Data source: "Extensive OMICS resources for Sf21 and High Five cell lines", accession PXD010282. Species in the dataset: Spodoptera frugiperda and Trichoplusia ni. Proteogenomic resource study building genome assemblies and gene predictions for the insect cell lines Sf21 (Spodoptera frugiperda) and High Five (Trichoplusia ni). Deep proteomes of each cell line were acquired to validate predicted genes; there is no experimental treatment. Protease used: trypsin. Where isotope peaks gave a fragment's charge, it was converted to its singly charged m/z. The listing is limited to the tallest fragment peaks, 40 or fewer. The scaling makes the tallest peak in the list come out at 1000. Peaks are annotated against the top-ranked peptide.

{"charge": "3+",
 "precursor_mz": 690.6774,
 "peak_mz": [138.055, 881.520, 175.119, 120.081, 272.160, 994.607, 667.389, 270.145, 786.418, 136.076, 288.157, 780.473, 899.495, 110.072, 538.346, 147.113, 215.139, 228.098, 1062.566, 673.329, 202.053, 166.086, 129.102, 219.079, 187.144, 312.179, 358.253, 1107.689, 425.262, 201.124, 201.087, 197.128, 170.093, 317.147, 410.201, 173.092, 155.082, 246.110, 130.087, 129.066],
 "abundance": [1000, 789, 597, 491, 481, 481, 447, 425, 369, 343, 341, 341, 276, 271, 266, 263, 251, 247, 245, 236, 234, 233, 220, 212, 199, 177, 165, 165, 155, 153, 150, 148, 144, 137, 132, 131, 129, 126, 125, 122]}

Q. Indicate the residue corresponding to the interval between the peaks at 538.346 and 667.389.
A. A difference of 129.043 is observed; it matches glutamate (E), residue mass 129.043.

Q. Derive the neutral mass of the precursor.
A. M = (m/z − 1.00728) × 3 = 2069.010 Da.

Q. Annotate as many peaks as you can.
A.
* 175.12 = y1
* 312.18 = y2
* 425.26 = y3
* 538.35 = y4
* 667.39 = y5
* 780.47 = y6
* 881.52 = y7
* 994.61 = y8
* 1107.69 = y9
* 219.08 = b2
* 155.08 = b2-64
* 110.07 = Imm-H

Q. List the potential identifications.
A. AM[+15.9949]EQEDNELLTLELIHR
Match probability: 99%

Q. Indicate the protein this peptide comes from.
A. AP complex subunit sigma (LOC118269581, A0A9R0EK97, Spodoptera frugiperda), residues 70 to 86; number of other genes with the same peptide: 2.

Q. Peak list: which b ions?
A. b2.